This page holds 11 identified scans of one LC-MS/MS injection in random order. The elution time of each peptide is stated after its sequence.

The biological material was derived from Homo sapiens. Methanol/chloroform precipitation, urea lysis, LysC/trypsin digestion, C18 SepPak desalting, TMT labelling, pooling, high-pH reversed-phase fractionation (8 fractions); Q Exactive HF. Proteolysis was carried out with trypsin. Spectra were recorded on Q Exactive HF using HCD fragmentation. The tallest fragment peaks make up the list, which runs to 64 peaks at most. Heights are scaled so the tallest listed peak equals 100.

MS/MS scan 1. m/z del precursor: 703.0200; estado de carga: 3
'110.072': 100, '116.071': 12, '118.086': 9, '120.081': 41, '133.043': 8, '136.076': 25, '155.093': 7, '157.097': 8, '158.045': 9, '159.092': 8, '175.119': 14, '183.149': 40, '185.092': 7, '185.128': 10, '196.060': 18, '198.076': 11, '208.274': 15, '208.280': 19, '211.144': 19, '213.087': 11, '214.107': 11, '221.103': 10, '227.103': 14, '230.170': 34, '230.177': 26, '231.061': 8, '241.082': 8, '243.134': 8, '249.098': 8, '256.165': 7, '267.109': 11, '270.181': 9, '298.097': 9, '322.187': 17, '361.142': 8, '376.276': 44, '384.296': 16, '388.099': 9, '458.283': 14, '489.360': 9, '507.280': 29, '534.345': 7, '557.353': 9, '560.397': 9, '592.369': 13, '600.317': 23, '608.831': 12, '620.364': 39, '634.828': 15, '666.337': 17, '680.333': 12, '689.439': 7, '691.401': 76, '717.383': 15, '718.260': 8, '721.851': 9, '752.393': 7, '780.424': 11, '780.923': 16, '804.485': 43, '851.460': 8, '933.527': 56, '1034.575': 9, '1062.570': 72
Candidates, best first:
- (+229.16)-YNLAIEEHC(+57.02)TFGDPIV	firm, 99%
Ions assigned:
110.072 imm(H)
691.401 b4
1062.570 b7
933.527 b6
804.485 b5
120.081 imm(F)
183.149 int(PI-CO)
620.364 b3
230.170 intact tag
507.280 b2
136.076 imm(Y)
600.317 b8²⁺
211.144 int(PI)
592.369 a3
680.333 b9²⁺
267.109 int(EH)
213.087 int(DP)
185.128 int(LA)
118.086 y1
298.097 int(HC(+57.02))
1034.575 a7
721.851 b10-H2O²⁺
133.043 imm(C(cam))
243.134 int(IE)
249.098 int(EH-H2O)
185.092 int(DP-CO)
Elution time: 109.9 minutes

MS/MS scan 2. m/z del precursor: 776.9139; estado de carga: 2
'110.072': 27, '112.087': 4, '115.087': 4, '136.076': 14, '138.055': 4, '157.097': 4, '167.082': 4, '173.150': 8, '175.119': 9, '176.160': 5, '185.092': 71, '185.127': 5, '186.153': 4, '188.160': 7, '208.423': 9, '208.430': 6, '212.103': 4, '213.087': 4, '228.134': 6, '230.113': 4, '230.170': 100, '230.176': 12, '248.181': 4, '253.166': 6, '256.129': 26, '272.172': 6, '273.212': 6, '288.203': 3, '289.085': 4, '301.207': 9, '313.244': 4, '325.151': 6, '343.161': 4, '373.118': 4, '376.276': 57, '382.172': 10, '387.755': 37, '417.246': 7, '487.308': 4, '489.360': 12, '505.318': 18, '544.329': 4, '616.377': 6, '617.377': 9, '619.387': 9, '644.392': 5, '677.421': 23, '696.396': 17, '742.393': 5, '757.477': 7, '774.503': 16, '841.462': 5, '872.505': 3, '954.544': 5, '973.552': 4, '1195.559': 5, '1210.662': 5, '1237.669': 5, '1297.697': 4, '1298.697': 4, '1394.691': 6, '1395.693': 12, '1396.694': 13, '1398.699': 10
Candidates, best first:
- (+42.01)-AAASGYTDLREK(+229.16)	firm, 99%
Ions assigned:
230.170 intact tag
185.092 b2
376.276 y1
256.129 b3
505.318 y2
774.503 y4
136.076 imm(Y)
382.172 b5-H2O
757.477 y4-NH3
228.134 a3
325.151 b4-H2O
644.392 y3-NH3
1210.662 y8
167.082 b2-H2O
157.097 a2
973.552 y6-NH3
230.113 int(AAS)
487.308 y2-H2O
212.103 int(AAS-H2O)
112.087 imm(R-NH3)
343.161 b4
1298.697 y9 isotope
1297.697 y9
872.505 y5-NH3
Elution time: 46.8 minutes

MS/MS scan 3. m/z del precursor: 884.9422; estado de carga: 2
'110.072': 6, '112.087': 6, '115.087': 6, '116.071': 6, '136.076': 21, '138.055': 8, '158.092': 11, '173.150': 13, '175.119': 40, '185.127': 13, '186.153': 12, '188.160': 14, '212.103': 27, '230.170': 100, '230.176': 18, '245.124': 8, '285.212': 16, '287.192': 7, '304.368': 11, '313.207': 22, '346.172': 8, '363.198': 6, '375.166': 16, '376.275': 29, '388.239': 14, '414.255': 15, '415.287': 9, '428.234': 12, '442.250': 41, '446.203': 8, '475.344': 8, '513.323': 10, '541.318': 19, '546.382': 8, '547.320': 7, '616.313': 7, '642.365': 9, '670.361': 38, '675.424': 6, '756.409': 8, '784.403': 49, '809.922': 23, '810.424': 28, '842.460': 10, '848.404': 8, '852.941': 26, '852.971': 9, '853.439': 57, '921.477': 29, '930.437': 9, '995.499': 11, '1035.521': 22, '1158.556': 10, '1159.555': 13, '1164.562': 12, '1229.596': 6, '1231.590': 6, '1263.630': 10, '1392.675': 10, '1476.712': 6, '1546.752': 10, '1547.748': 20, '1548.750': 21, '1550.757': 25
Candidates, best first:
- (+229.16)-M(+15.99)EVENPNYALTSR	firm, 99%
Ions assigned:
230.170 intact tag
784.403 b5-CH4SO
442.250 b2-CH4SO
175.119 y1
670.361 b4-CH4SO
921.477 y8
852.941 precursor-CH4SO²⁺
1035.521 y9
136.076 imm(Y)
541.318 b3-CH4SO
1159.555 b8-CH4SO isotope
1164.562 y10
158.092 y1-NH3
995.499 b7-CH4SO
1392.675 y12
1158.556 b8-CH4SO
1263.630 y11
346.172 y3-NH3
848.404 b5
245.124 y2-NH3
547.320 y5
1229.596 b9-CH4SO
363.198 y3
112.087 imm(R-NH3)
Elution time: 44.3 minutes

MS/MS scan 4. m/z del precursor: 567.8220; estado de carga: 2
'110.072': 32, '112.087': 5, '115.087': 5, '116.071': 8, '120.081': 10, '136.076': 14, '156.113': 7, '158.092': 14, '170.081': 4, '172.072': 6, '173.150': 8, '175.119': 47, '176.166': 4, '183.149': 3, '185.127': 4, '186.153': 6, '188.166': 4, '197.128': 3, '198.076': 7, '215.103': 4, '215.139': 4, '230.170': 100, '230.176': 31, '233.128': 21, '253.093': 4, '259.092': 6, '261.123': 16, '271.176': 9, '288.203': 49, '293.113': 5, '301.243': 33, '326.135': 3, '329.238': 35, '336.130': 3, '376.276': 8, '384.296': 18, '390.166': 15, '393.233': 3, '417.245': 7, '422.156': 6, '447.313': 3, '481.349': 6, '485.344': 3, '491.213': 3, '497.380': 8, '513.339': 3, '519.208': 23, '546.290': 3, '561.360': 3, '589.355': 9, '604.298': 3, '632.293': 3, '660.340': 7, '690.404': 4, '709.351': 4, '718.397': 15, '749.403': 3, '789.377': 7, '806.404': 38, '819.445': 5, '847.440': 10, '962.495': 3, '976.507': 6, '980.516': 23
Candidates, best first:
- (+229.16)-VPYEEIR	firm, 99%
Ions assigned:
230.170 intact tag
288.203 y2
175.119 y1
806.404 y6
329.238 b1
301.243 a1
519.208 int(PYEE)
718.397 b4
390.166 int(PYE)
136.076 imm(Y)
158.092 y1-NH3
847.440 b5
271.176 y2-NH3
589.355 b3
789.377 y6-NH3
417.245 y3
422.156 int(YEE)
819.445 a5
112.087 imm(R-NH3)
709.351 y5
690.404 a4
561.360 a3
546.290 y4
632.293 int(PYEEI)
Elution time: 49.1 minutes

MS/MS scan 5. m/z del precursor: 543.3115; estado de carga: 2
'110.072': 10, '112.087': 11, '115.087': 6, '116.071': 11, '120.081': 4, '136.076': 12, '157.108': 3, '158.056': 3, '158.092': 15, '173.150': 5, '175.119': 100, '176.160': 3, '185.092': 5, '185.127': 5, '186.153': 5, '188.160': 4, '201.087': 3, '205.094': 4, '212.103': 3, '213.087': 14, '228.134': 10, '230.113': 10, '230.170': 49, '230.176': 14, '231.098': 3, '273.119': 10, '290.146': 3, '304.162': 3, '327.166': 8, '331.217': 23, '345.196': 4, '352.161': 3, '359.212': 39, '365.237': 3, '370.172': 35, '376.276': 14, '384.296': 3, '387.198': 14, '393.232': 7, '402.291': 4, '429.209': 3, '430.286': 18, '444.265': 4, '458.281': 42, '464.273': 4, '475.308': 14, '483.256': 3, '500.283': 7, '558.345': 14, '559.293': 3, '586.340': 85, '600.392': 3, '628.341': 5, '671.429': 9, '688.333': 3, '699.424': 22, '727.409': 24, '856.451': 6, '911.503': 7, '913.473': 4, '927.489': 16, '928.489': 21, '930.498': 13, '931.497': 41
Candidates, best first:
- (+229.16)-EVQLPDR	firm, 99%
Ions assigned:
175.119 y1
586.340 b3
230.170 intact tag
458.281 b2
359.212 b1
370.172 y3-NH3
727.409 y6
331.217 a1
699.424 b4
430.286 a2
158.092 y1-NH3
387.198 y3
213.087 int(PD)
558.345 a3
112.087 imm(R-NH3)
228.134 int(VQ)
273.119 y2-NH3
671.429 a4
500.283 y4
911.503 b6
628.341 y5
185.092 int(PD-CO)
483.256 y4-NH3
290.146 y2
157.108 y1-H2O
Elution time: 37.4 minutes

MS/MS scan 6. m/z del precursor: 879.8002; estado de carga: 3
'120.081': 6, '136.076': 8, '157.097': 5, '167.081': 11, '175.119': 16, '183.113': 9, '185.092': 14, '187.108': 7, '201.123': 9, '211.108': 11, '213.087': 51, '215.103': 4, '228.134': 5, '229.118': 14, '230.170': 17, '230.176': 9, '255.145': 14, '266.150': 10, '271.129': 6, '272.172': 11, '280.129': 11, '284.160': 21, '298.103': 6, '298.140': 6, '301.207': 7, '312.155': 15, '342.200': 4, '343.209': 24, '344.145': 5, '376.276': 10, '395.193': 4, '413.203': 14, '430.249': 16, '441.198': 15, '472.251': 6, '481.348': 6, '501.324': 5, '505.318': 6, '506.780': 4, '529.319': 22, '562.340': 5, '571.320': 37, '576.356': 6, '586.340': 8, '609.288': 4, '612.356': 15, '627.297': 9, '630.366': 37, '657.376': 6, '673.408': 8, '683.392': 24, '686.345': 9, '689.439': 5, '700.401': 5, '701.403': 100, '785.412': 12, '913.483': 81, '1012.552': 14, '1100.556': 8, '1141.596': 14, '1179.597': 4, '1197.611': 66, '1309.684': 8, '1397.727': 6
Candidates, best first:
- (+229.16)-AEVTAPDVEVSLPSVEVDVEAPR	firm, 99%
Ions assigned:
701.403 b5
913.483 b7
1197.611 y11
213.087 int(PD)
571.320 y5
630.366 b4
343.209 y3
683.392 b5-H2O
529.319 b3
284.160 int(PSV)
230.170 intact tag
430.249 b2
175.119 y1
441.198 int(PDVE)
312.155 int(PDV)
612.356 b4-H2O
413.203 int(PSVE)
229.118 int(EV)
255.145 y2-NH3
1141.596 b9
1012.552 b8
185.092 int(PS)
785.412 y7
280.129 int(EAP-H2O)
211.108 int(EV-H2O)
167.081 int(PS-H2O)
272.172 y2
266.150 int(PSV-H2O)
627.297 int(PDVEVS)
183.113 int(VT-H2O)
686.345 y6
201.123 int(VT)
1100.556 y10
673.408 a5
1309.684 b11-H2O
301.207 b1
187.108 int(VS)
472.251 y4
1397.727 y13
298.140 int(EAP)
344.145 int(DVE)
157.097 int(PS-CO)
501.324 a3
215.103 int(DV)
1179.597 y11-H2O
Elution time: 119.8 minutes

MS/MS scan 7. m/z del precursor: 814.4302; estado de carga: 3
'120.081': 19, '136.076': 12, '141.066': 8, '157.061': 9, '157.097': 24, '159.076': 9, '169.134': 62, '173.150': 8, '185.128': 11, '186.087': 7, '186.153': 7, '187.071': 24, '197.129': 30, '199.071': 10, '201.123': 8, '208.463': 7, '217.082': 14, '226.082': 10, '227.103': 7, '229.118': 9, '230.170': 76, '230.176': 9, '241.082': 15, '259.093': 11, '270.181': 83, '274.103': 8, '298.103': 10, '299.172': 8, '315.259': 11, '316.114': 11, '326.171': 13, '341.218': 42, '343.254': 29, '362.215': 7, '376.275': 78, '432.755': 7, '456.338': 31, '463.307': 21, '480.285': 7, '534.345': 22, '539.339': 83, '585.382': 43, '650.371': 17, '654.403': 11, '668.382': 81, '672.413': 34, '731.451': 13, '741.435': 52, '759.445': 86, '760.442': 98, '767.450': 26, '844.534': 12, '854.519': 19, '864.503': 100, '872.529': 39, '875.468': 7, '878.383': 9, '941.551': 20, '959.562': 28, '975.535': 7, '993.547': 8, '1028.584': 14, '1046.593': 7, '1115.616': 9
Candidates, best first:
- (+229.16)-LLESSLSSSEGEEPVEYK(+229.16)	firm, 99%
Ions assigned:
864.503 y5
759.445 b5
539.339 y2
668.382 y3
376.275 y1
230.170 intact tag
169.134 int(PV-CO)
741.435 b5-H2O
585.382 b3
872.529 b6
672.413 b4
456.338 b2
197.129 int(PV)
343.254 b1
959.562 b7
767.450 y4
187.071 int(EG)
941.551 b7-H2O
854.519 b6-H2O
650.371 y3-H2O
241.082 int(EE-H2O)
217.082 int(ES)
1028.584 b8-H2O
731.451 a5
326.171 int(EPV)
844.534 a6
136.076 imm(Y)
315.259 a1
654.403 b4-H2O
259.093 int(EE)
316.114 int(EGE)
199.071 int(ES-H2O)
298.103 int(EGE-H2O)
229.118 int(VE)
159.076 int(EG-CO)
1115.616 b9-H2O
274.103 int(SEG)
993.547 y6
201.123 int(SL)
1046.593 b8
227.103 int(EP)
975.535 y6-H2O
432.755 y5²⁺
Elution time: 93.5 minutes

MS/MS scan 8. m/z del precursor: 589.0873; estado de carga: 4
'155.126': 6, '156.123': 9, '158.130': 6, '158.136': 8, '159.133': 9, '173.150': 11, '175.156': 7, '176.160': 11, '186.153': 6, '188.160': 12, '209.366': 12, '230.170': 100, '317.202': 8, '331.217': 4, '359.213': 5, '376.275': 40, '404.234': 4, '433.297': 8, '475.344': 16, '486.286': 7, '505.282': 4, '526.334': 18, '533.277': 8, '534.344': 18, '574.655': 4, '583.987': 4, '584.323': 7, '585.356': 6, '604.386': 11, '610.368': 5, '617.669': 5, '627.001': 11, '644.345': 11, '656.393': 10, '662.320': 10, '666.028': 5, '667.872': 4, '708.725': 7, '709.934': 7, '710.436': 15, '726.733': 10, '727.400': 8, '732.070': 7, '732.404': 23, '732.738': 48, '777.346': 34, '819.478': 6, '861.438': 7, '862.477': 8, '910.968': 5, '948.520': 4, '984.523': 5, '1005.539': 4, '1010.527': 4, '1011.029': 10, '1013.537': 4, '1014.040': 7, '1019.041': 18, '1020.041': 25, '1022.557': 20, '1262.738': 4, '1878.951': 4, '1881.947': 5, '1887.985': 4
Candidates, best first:
- (+229.16)-SSEEDK(+229.16)K(+229.16)EEEVK(+229.16)	firm, 99%
Ions assigned:
230.170 intact tag
376.275 y1
777.346 b5
526.334 y7³⁺
475.344 y2
604.386 y3
627.001 b10³⁺
662.320 b4
533.277 b3
862.477 y5
317.202 b1
584.323 b9³⁺ isotope
610.368 y6²⁺
505.282 a3
404.234 b2
583.987 b9³⁺
Elution time: 27.1 minutes

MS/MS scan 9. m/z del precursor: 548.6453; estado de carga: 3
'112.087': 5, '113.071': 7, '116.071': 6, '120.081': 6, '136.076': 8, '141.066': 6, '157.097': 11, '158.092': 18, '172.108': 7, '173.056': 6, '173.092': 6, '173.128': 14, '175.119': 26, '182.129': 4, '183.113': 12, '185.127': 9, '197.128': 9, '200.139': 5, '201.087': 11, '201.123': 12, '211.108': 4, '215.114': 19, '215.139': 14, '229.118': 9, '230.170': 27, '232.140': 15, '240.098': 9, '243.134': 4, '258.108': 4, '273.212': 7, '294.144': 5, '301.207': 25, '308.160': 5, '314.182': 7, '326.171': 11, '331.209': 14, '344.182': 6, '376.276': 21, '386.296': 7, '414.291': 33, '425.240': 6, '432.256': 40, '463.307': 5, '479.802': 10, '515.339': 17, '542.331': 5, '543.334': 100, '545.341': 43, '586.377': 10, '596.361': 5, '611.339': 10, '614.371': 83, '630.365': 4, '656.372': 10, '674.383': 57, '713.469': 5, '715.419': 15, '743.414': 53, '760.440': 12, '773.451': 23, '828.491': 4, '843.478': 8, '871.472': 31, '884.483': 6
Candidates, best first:
- (+229.16)-ALEAEQVEITVGR	firm, 99%
Ions assigned:
543.334 b3
614.371 b4
674.383 y6
743.414 b5
545.341 y5
432.256 y4
414.291 b2
871.472 b6
230.170 intact tag
175.119 y1
301.207 b1
773.451 y7
215.114 y2-NH3
158.092 y1-NH3
515.339 a3
232.140 y2
715.419 a5
173.128 int(TV-CO)
331.209 y3
215.139 int(IT)
201.123 int(TV)
183.113 int(TV-H2O)
201.087 int(EA)
157.097 int(VG)
326.171 int(EIT-H2O)
656.372 y6-H2O
586.377 a4
229.118 int(VE)
197.128 int(IT-H2O)
240.098 int(EQ-H2O)
843.478 a6
314.182 y3-NH3
386.296 a2
273.212 a1
173.092 int(EA-CO)
344.182 int(EIT)
884.483 y8-NH3
112.087 imm(R-NH3)
596.361 b4-H2O
243.134 int(LE)
211.108 int(VE-H2O)
258.108 int(EQ)
Elution time: 74.8 minutes

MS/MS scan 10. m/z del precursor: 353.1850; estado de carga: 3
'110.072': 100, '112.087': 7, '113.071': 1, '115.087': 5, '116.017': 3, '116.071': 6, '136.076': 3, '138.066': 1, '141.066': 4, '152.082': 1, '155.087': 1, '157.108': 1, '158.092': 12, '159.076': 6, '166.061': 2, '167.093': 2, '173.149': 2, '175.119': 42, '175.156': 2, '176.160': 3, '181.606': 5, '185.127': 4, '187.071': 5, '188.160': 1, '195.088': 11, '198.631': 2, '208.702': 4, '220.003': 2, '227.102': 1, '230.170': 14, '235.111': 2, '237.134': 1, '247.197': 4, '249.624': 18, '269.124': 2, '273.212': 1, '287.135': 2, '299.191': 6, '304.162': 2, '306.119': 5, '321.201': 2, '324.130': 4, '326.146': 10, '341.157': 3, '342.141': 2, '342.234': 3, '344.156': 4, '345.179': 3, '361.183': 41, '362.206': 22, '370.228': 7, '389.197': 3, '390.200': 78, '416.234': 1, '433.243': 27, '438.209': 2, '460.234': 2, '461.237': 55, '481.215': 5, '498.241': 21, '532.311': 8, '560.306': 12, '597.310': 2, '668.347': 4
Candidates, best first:
- (+229.16)-C(+57.02)AVHGER	firm, 99%
Ions assigned:
110.072 imm(H)
390.200 b1
461.237 b2
175.119 y1
361.183 y3
433.243 a2
362.206 a1
498.241 y4
249.624 y4²⁺
230.170 intact tag
560.306 b3
158.092 y1-NH3
195.088 int(HG)
532.311 a3
112.087 imm(R-NH3)
159.076 int(GE-CO)
187.071 int(GE)
306.119 int(HGE-H2O)
481.215 y4-NH3
344.156 y3-NH3
668.347 y6
324.130 int(HGE)
167.093 int(HG-CO)
597.310 y5
304.162 y2
287.135 y2-NH3
157.108 y1-H2O
237.134 int(VH)
Elution time: 7.5 minutes

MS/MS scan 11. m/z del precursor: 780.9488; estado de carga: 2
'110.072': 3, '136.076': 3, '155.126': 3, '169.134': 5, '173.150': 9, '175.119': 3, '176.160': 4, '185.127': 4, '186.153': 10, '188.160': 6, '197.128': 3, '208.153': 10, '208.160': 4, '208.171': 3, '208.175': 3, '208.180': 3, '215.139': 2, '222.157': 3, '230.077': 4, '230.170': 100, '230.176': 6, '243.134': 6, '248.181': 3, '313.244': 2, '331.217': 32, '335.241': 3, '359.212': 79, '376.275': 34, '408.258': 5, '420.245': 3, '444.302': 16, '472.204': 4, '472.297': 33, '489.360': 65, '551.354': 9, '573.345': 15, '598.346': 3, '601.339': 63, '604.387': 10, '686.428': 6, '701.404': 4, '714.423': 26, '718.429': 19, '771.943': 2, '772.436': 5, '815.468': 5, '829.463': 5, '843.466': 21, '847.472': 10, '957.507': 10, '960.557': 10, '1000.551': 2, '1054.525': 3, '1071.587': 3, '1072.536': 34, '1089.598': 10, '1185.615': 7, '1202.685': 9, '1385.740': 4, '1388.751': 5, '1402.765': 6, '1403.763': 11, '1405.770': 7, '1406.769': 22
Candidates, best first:
- (+229.16)-EIELENDLK(+229.16)	firm, 99%
Ions assigned:
230.170 intact tag
359.212 b1
489.360 y2
601.339 b3
376.275 y1
1072.536 b7
472.297 b2
331.217 a1
714.423 b4
843.466 b5
718.429 y4
444.302 a2
573.345 a3
847.472 y5
960.557 y6
1089.598 y7
957.507 b6
604.387 y3
1202.685 y8
1185.615 b8
686.428 a4
243.134 int(IE)
772.436 precursor-NH3²⁺
815.468 a5
829.463 y5-H2O
230.077 int(ND)
701.404 y4-NH3
472.204 int(LEND)
1071.587 y7-H2O
1054.525 b7-H2O
215.139 int(IE-CO)
771.943 precursor-H2O²⁺
Elution time: 78.5 minutes